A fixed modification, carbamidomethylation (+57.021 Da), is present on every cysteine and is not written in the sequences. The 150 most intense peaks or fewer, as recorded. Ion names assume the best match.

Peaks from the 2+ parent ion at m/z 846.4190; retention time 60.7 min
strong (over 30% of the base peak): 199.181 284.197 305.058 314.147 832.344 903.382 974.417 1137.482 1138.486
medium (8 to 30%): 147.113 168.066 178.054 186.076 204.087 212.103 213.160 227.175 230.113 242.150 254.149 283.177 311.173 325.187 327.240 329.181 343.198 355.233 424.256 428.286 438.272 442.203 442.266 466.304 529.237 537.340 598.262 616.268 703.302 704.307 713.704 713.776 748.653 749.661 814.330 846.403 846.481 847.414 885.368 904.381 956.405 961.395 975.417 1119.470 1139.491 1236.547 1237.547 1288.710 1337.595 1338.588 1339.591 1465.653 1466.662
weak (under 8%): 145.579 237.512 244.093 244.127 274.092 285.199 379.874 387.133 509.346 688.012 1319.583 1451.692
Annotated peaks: 199.18 -> a2; 212.10 -> int GAT-H2O; 227.18 -> b2; 230.11 -> int GAT; 242.15 -> int LGA; 284.20 -> b3; 285.20 -> b3 13C; 314.15 -> y3; 327.24 -> a4; 329.18 -> int GATV; 343.20 -> int LGAT; 355.23 -> b4; 438.27 -> b5-H2O; 442.20 -> y5; 529.24 -> y6; 537.34 -> b6-H2O; 598.26 -> y7-H2O; 616.27 -> y7; 703.30 -> y8; 704.31 -> y8 13C; 814.33 -> y9-H2O; 832.34 -> y9; 885.37 -> y10-H2O; 903.38 -> y10; 904.38 -> y10 13C; 956.41 -> y11-H2O; 974.42 -> y11; 975.42 -> y11 13C; 1119.47 -> y12-H2O; 1137.48 -> y12; 1138.49 -> y12 13C; 1139.49 -> y12 13C2; 1236.55 -> y13; 1237.55 -> y13 13C; 1319.58 -> y14-H2O; 1337.60 -> y14; 1338.59 -> y14 13C; 1339.59 -> y14 13C2; 1465.65 -> y16; 1466.66 -> y16 13C
Suggested sequence: LLGATVYAAESSSGAHSA
Confidence: confident, 99%
Modifications: none
Bond coverage: 13 of 17
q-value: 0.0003
Protein: Lymphocyte activation gene 3 protein (Lag3, Q61790)
Position in protein: 413-430
Taxon: Mus musculus
Peptide ends: one end was not made by the enzyme
Order not shown by the fragments: G14-A15, H16-A18

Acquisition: The sample was taken from Mus musculus. The sample: material: cerebrospinal fluid. Proteins were cut into peptides with trypsin. Precursors were fragmented using HCD; instrument: Q Exactive HF.